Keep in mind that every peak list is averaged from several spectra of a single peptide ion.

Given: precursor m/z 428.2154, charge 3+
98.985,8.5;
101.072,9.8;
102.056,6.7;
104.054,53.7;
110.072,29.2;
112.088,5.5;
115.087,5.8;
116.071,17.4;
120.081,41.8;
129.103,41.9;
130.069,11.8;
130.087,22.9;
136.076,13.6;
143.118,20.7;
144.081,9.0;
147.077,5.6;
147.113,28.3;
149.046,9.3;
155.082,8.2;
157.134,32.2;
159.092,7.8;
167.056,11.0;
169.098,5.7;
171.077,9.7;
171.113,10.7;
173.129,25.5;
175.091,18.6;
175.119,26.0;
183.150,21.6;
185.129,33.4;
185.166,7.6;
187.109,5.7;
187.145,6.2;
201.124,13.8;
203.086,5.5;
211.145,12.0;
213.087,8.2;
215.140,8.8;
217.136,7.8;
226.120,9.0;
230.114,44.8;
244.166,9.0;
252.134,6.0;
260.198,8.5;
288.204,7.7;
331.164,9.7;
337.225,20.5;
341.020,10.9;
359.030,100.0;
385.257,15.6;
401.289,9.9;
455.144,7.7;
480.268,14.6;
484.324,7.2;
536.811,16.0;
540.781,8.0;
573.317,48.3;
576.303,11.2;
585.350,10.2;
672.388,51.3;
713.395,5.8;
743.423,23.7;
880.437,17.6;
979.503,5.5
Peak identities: 104.054 imm(M); 129.103 y1-H2O; 147.113 y1; 130.087 y1-NH3; 175.091 a2; 880.437 y7; 576.303 y10++; 260.198 y2; 540.781 y9++; 203.086 b2; 112.088 imm(R-NH3); 979.503 y8
Matches: {"MATVSMRDMLK": "very high"}
Theoretical neutral mass: 1281.6243 Da | Share of listed intensity explained: 21% | Bonds covered: 6 of 10 | From protein: Small ribosomal subunit protein uS2 (rpsB, P0A7V0) | Protein positions: 1-11 | Species: Escherichia coli | Order taken from the database: S5-M9

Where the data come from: Sample source (organism): Escherichia coli. Fragmentation technique: HCD.